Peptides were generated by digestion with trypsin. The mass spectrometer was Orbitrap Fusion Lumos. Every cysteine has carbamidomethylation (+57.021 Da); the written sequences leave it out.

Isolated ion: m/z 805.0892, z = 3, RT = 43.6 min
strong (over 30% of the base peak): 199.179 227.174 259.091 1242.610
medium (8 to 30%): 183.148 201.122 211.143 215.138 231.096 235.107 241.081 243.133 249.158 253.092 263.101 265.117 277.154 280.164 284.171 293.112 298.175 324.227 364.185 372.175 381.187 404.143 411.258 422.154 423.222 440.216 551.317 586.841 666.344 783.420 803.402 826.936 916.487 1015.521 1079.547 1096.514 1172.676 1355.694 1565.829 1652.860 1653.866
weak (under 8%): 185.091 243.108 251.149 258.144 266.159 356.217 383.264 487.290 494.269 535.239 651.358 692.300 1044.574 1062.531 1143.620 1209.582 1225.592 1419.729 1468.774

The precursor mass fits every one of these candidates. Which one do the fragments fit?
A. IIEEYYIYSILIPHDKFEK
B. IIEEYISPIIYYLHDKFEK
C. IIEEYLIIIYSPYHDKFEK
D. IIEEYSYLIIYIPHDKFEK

IIEEYISPIIYYLHDKFEK, labeled B. Matched b and y ion counts: 6 for A, 15 for B, 8 for C and 6 for D.

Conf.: firm
Labelled peaks:
ion	m/z
a2	199.179
internal-EE	259.091
b2	227.174
y9	1242.610
y6	803.402
y8	1079.547
internal-ISP	298.175
y12	1565.829
y10	1355.694
internal-PI-CO	183.148
internal-EEY	422.154
internal-PI	211.143
y13 isotope	1653.866
y5	666.344
y13	1652.860
internal-EEY-H2O	404.143
internal-PII	324.227
internal-IE	243.133
internal-YI-CO	249.158
y7	916.487
internal-YI	277.154
internal-EE-CO	231.096
internal-EY	293.112
y4	551.317
internal-HD	253.092
internal-IEE	372.175
internal-ISPI	411.258
y13++	826.936
internal-HDK	381.187
internal-ISP-H2O	280.164
internal-EE-H2O	241.081
internal-IE-CO	215.138
internal-IYY	440.216
y3	423.222
y12++	783.420
internal-IS	201.122
internal-EY-CO	265.117
internal-YIS	364.185
internal-IEEY	535.239
b3	356.217
y2-H2O	258.144
internal-LHDK	494.269
internal-SP	185.091
internal-PIIY	487.290
internal-LH	251.149
y9-NH3	1225.592
y11	1468.774